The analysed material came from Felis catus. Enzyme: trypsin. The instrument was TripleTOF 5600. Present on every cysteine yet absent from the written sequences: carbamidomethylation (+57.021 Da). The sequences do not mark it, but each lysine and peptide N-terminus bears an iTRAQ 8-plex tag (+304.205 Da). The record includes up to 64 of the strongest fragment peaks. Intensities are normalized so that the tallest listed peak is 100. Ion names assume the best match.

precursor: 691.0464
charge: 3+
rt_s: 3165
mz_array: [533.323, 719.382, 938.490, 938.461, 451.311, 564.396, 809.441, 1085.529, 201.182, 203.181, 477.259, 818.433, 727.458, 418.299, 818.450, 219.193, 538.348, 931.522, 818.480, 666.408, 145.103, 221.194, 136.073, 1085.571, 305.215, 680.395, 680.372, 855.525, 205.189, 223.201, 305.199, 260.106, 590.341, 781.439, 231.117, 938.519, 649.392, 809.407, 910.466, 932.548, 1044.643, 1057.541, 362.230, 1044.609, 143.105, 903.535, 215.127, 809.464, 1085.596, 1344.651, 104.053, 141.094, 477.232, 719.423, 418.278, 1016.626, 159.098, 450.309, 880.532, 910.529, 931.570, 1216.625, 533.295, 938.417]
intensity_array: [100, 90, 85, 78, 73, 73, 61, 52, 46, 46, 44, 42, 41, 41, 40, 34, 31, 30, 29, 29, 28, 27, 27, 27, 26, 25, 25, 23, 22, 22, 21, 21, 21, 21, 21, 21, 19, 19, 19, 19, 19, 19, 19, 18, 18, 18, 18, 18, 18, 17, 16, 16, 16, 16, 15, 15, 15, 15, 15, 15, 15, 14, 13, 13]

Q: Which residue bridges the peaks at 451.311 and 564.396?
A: Taking the difference yields 113.085, in agreement with leucine or isoleucine (L/I), residue mass 113.084.

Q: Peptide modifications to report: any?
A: No modifications to list.

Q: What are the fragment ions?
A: y1 = 451.31, y2 = 564.40, y3 = 727.46, y4 = 855.53, b1 = 418.30, b2 = 533.32, b3 = 680.40, b4 = 809.44, b5 = 938.49, b6 = 1085.53, b8 = 1344.65, a4 = 781.44, imm. M = 104.05, imm. Y = 136.07, cleaved tag = 305.22

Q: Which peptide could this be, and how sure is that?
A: LDFEEFMQYLK
Assignment confidence: highly likely, 90%

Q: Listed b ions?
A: b1, b2, b3, b4, b5, b6 and b8.

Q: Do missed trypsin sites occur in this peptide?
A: No missed cleavages.

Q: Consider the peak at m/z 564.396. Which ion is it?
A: The ion y2 accounts for m/z 564.396: the last 2 residues (LK), charge 1+.